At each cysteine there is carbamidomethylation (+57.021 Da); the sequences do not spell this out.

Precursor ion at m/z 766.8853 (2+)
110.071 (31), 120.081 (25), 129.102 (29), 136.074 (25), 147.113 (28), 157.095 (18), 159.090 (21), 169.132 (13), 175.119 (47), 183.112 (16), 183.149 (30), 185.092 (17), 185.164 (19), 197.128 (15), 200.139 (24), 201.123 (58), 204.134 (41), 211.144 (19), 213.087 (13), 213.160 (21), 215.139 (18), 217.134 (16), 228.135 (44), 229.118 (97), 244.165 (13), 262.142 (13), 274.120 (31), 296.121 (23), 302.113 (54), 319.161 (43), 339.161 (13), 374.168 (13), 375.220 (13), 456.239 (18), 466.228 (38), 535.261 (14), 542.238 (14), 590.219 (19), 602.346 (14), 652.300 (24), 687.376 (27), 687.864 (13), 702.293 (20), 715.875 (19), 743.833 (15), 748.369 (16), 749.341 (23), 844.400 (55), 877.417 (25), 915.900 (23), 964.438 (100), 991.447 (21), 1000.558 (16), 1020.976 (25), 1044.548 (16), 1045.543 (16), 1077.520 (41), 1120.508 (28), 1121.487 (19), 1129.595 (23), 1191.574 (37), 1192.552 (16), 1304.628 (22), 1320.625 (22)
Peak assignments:
y1+: 147.11
y2+: 262.14
y3+: 375.22
y5+: 602.35
y7+: 877.42
y8+: 964.44
y9+: 1077.52
y10+: 1191.57
y11+: 1304.63
b2+: 229.12
b4+: 456.24
y1-H2O+: 129.10
a2+: 201.12
What it could be:
1. VELNISCDNLLDK, probability 99%
Modifications: only the fixed ones
Mass error: +0.5 ppm
Intensity explained: 30%
Bonds covered: 9 of 12
From protein: Copine-3 (CPNE3, A5PJY9)
Residues: 9-21
Neutral mass: 1531.756 Da
Residues whose order the peaks leave open: V1-E2, C7-D8, N9-L10

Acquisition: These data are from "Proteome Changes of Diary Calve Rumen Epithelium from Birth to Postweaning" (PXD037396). Derived from Bos taurus. Conditions of this sample: strain: Holstein; material: rumen epithelium. Digestion protease: trypsin. MS/MS on Q Exactive HF, fragmentation by HCD.